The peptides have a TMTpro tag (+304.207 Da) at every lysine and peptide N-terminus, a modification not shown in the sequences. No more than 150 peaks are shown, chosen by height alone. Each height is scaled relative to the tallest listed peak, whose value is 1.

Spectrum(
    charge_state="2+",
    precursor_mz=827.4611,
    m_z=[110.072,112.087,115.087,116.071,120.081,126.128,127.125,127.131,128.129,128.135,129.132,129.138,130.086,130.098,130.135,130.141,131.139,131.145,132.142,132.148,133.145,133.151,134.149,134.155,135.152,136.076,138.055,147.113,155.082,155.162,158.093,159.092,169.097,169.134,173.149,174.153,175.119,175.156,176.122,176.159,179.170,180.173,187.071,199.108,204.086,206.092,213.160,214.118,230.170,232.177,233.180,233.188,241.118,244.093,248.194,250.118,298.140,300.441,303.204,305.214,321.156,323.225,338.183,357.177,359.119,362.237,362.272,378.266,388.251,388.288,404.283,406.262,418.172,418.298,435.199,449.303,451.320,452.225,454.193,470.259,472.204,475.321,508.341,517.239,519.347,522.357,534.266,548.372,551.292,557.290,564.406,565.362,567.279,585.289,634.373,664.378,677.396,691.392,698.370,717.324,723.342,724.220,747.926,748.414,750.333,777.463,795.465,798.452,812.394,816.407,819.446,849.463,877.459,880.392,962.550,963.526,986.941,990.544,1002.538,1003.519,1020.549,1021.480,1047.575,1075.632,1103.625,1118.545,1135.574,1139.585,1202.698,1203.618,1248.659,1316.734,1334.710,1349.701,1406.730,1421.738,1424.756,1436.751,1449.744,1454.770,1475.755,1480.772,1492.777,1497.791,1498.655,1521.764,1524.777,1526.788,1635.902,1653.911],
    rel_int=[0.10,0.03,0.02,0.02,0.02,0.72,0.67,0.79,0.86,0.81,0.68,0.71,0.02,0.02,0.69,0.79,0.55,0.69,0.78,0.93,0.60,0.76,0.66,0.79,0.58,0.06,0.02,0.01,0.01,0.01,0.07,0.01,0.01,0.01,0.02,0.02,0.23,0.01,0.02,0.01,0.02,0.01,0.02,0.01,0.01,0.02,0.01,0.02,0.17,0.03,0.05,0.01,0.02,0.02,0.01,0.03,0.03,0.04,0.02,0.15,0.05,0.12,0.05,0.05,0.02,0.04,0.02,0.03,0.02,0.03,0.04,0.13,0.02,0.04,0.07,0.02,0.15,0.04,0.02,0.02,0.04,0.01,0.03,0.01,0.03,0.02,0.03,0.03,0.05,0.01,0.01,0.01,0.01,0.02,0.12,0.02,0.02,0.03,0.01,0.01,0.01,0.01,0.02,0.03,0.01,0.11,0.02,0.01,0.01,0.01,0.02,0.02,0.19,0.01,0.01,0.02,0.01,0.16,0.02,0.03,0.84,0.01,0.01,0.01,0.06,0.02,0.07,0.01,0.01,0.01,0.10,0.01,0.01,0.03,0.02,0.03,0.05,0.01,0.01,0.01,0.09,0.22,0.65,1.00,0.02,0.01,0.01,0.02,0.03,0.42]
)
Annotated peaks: 112.09 -> imm(R-NH3); 126.13 -> reporter; 127.13 -> reporter; 127.13 -> reporter; 128.13 -> reporter; 128.14 -> reporter; 129.13 -> reporter; 129.14 -> reporter; 130.14 -> reporter; 130.14 -> reporter; 131.14 -> reporter; 131.15 -> reporter; 132.14 -> reporter; 132.15 -> reporter; 133.15 -> reporter; 133.15 -> reporter; 134.15 -> reporter; 134.16 -> reporter; 135.15 -> reporter; 136.08 -> imm(Y); 158.09 -> y1-NH3+; 175.12 -> y1+; 176.12 -> y1+ 13C; 244.09 -> GGE internal; 305.21 -> whole tag; 321.16 -> y2-NH3+; 338.18 -> y2+; 357.18 -> GGEL internal; 359.12 -> DGGE internal; 378.27 -> a1+; 406.26 -> b1+; 435.20 -> y3-NH3+; 452.23 -> y3+; 519.35 -> b2+; 534.27 -> y4-NH3+; 551.29 -> y4+; 634.37 -> b3+; 664.38 -> y5+; 691.39 -> b4+; 748.41 -> b5+; 777.46 -> y6+; 849.46 -> a6+; 877.46 -> b6+; 962.55 -> a7+; 963.53 -> y8+; 990.54 -> b7+; 1002.54 -> y9-H2O+; 1003.52 -> y9-NH3+; 1020.55 -> y9+; 1075.63 -> a8+; 1103.63 -> b8+; 1118.55 -> y10-NH3+; 1135.57 -> y10+; 1202.70 -> b9+; 1248.66 -> y11+; 1316.73 -> b10+; 1653.91 -> precursor+
Proposed peptides:
1) TLDGGELIVNYR (99%)
PTMs: only the fixed ones; Monoisotopic mass: 1652.9058 Da; Share of listed intensity explained: 80%; Backbone bonds with an ion: 11 of 11; Organism: Homo sapiens; Termini: one end was not made by the enzyme; Residues the ladder does not order: none

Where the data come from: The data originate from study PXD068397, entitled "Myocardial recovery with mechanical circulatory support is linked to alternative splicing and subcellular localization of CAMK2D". The analysed material came from Homo sapiens. Proteolysis: trypsin. Tandem mass spectra were obtained on Q Exactive HF-X. Peaks come from MaxQuant's processed lists, in which most multiply charged fragments are given as 1+.